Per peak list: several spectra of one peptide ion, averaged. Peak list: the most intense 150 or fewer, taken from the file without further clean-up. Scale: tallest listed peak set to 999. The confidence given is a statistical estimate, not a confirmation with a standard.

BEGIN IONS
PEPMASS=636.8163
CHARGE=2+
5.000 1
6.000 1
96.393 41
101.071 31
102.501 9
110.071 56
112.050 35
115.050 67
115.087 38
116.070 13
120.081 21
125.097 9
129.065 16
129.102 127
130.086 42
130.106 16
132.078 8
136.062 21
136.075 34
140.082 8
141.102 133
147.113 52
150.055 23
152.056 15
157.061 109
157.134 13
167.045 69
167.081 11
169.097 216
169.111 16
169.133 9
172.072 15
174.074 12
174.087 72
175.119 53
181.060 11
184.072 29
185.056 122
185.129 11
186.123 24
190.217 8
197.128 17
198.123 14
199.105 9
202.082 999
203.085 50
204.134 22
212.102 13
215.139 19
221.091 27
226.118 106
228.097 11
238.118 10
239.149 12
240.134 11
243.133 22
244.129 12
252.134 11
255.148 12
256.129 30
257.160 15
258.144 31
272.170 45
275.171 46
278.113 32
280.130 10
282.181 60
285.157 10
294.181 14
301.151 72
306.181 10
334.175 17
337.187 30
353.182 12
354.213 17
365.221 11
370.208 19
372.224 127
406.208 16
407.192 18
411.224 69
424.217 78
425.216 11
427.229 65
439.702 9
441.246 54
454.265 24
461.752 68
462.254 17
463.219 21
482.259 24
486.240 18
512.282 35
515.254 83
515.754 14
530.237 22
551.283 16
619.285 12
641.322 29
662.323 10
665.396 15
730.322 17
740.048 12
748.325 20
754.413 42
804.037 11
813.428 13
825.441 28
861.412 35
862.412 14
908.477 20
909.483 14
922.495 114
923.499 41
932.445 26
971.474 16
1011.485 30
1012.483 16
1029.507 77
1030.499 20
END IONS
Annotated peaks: 147.113 -> y1, 275.171 -> y2, 372.224 -> y3, 202.082 -> b2, 301.151 -> b3, 129.102 -> y1-H2O, 130.086 -> y1-NH3, 257.160 -> y2-H2O, 258.144 -> y2-NH3, 354.213 -> y3-H2O, 184.072 -> b2-H2O, 185.056 -> b2-NH3, 174.087 -> a2, 282.181 -> internal-PAL, 411.224 -> internal-PALE, 482.259 -> internal-PALEA, 101.071 -> imm Q, 130.106 -> y1-H2O M+1, 203.085 -> b2 M+1
Best hit: SNVPALEAC[Oxidation]PQK (90%)
Modifications: oxidation on C9
Theoretical neutral mass: 1271.6180 Da
Share of listed intensity explained: 41%
Cleavages seen: 5 of 11
Protein match: Small ribosomal subunit protein uS12 (rpsL, P0A7S3)
Protein's organism: Escherichia coli

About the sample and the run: The sample material stems from Escherichia coli. The method of fragmentation was HCD.